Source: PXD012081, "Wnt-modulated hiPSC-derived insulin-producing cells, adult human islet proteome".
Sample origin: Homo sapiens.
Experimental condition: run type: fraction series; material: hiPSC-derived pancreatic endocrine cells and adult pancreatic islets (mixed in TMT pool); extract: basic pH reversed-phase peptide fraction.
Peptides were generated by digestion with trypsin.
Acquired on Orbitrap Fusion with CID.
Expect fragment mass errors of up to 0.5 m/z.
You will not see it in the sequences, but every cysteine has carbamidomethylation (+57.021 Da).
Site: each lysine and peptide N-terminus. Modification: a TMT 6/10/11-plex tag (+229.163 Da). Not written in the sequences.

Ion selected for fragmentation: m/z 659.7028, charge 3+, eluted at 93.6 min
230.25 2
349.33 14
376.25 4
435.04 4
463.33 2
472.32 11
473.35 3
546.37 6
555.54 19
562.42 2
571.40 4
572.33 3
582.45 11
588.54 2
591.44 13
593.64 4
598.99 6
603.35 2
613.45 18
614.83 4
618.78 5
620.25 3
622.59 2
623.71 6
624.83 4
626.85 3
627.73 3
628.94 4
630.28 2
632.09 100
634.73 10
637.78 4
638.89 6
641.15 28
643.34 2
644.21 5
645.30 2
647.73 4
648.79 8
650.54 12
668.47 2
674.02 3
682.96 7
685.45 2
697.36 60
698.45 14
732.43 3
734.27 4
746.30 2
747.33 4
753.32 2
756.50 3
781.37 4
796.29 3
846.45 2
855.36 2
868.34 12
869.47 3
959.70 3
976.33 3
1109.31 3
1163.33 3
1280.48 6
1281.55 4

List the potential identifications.
  GVQVPASPDTVPQPSLR	almost certain

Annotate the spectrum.
349.33 y6 2+
472.32 y4
473.35 y4 iso1
555.54 y10 2+
582.45 b10-H2O 2+ or y5-H2O
591.44 b10 2+
598.99 y11 2+
613.45 b4
632.09 b11-H2O 2+
634.73 y12 2+
641.15 b11 2+
682.96 y13 2+
697.36 y6
698.45 y6 iso1
732.43 y14 2+
781.37 b6
868.34 b7
869.47 b7 iso1